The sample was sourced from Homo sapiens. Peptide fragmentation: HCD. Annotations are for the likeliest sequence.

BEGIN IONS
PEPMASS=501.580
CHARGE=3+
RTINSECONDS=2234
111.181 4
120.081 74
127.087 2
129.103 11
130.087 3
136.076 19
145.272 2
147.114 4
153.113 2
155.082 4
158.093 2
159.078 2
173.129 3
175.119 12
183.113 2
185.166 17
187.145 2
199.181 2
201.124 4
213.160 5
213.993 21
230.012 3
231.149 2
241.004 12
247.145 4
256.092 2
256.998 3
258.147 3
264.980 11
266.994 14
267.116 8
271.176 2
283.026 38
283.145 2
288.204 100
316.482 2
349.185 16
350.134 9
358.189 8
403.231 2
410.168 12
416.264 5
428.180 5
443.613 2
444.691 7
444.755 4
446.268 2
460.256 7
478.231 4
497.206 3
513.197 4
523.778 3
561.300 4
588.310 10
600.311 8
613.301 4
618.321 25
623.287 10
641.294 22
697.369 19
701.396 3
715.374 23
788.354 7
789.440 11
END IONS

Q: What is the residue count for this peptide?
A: 13 residues.

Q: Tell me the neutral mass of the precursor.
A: 1501.718 Da [(m/z − 1.00728) × 3].

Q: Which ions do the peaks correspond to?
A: 175.12 -> y1 +R, 288.20 -> y2 +L, 403.23 -> y3 +D, 460.26 -> y4 +G, 561.30 -> y5 +T, 618.32 -> y6 +G, 715.37 -> y7 +P, 358.19 -> y7(2+), 349.19 -> b3 +KYG, 478.23 -> b4 +E, 641.29 -> b5 +Y, 788.35 -> b6 +F, 158.09 -> y1-NH3, 271.18 -> y2-NH3, 600.31 -> y6-H2O, 697.37 -> y7-H2O, 623.29 -> b5-H2O, 613.30 -> a5, 127.09 -> PG-CO internal, 155.08 -> PG internal, 159.08 -> GT internal, 350.13 -> YGE internal, 428.18 -> PGTGD internal, 497.21 -> GEYF internal, 513.20 -> YGEY internal, 120.08 -> immonium F, 136.08 -> immonium Y

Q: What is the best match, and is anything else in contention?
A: KYGEYFPGTGDLR, 99%

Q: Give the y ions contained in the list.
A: y1, y2, y3, y4, y5, y6 and y7.

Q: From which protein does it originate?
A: Histone deacetylase 1 (HDAC1, Q13547), residues 200 to 212 (shared; other genes: 1).

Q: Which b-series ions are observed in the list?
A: b3, b4, b5 and b6.